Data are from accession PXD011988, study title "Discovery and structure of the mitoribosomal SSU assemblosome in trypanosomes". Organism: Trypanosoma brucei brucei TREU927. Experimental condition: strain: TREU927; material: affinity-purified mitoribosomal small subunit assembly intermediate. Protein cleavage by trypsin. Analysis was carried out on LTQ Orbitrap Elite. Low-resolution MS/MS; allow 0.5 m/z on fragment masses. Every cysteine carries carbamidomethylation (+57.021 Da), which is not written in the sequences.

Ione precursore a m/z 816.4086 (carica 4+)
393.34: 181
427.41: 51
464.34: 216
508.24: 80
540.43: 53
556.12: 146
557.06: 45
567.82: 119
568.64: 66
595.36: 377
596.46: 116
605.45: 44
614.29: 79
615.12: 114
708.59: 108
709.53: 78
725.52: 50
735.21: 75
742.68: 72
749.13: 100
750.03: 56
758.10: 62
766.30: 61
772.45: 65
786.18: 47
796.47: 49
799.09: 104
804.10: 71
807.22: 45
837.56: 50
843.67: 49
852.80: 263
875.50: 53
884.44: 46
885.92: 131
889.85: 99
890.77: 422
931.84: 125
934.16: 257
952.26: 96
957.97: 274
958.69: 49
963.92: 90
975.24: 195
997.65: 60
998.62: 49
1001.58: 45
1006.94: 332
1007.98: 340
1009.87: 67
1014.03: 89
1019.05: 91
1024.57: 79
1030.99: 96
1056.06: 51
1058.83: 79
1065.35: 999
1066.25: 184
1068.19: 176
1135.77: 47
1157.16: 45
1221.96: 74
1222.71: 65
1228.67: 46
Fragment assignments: 393.34 [y3], 464.34 [y4], 508.24 [b10++], 567.82 [y10++], 595.36 [y5], 596.46 [y5 isotope], 708.59 [y6], 749.13 [b15-H2O++], 758.10 [b15++], 772.45 [b7], 852.80 [b24+++], 885.92 [b17++], 931.84 [y16++], 934.16 [b26+++], 975.24 [y17++], 1006.94 [b28+++], 1007.98 [b19++], 1065.35 [b20++], 1068.19 [y19++], 1157.16 [b22++]
Sequence: HDDSFAVAATLVSSLVREDDPSELLMAFAR, probability 99%
Elemental formula: C142H224N38O48S; Calculated mass: 3261.5976 Da; Matched intensity: 54%; Backbone bonds with an ion: 15 of 29; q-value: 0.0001